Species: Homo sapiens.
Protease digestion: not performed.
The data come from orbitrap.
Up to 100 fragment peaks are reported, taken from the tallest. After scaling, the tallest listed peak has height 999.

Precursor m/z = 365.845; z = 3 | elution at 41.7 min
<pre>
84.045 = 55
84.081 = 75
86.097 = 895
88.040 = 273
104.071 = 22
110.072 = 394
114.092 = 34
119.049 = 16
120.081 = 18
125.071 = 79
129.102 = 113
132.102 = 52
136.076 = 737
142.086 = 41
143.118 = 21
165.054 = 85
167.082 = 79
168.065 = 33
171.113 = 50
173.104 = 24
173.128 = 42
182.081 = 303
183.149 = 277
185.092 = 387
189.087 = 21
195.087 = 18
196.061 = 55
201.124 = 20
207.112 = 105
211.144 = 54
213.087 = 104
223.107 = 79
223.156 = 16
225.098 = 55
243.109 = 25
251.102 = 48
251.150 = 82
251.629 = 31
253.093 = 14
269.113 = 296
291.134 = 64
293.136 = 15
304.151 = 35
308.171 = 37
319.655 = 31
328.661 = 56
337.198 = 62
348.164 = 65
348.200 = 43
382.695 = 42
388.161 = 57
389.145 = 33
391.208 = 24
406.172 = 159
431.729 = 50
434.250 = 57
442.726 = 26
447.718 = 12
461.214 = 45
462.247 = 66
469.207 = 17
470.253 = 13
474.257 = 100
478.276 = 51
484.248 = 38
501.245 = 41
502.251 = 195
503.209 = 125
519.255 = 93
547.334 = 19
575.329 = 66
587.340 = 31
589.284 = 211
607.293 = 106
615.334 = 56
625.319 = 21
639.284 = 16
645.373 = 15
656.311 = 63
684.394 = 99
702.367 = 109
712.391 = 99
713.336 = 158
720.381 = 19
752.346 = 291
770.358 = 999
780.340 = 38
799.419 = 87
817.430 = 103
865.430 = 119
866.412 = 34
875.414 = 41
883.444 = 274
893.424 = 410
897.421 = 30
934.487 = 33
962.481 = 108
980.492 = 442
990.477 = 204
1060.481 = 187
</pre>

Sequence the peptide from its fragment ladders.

For precursor m/z 365.845 and charge 3+: neutral mass 1094.513 Da.

y series, read from the C-terminus, beginning at water plus a proton (19.018):
y1 182.081: +163.063 = Y
y2 269.113: +87.032 = S
y3 406.172: +137.059 = H
y4 519.255: +113.083 = L/I
y5 656.311: +137.056 = H
y6 713.336: +57.025 = G
y7 770.358: +57.022 = G
y8 883.444: +113.086 = L/I
y9 980.492: +97.048 = P
Step from the final y ion to the whole peptide (MH+): 115.03 = D

Assigned peptide DPIGGHIHSY, theoretical mass 1094.515 Da. Note that the steps do not separate L from I.

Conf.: firm, 99%
Peak assignments: 86.10 [imm L/I], 88.04 [a1], 110.07 [imm H], 136.08 [imm Y], 143.12 [internal IG-CO], 171.11 [internal IG], 182.08 [y1], 183.15 [internal PI-CO], 185.09 [a2], 195.09 [internal GH], 211.14 [internal PI], 213.09 [b2], 223.16 [internal HI-CO], 225.10 [internal HS], 251.10 [y2-H2O], 251.15 [internal HI], 269.11 [y2], 308.17 [internal GHI], 319.66 [y5-H2O(2+)], 328.66 [y5(2+)], 348.16 [y6-H2O(2+)], 388.16 [y3-H2O], 406.17 [y3], 462.25 [internal PIGGH], 501.25 [y4-H2O], 519.26 [y4], 575.33 [internal PIGGHI], 656.31 [y5], 713.34 [y6], 752.35 [y7-H2O], 770.36 [y7], 865.43 [y8-H2O], 883.44 [y8], 962.48 [y9-H2O], 980.49 [y9]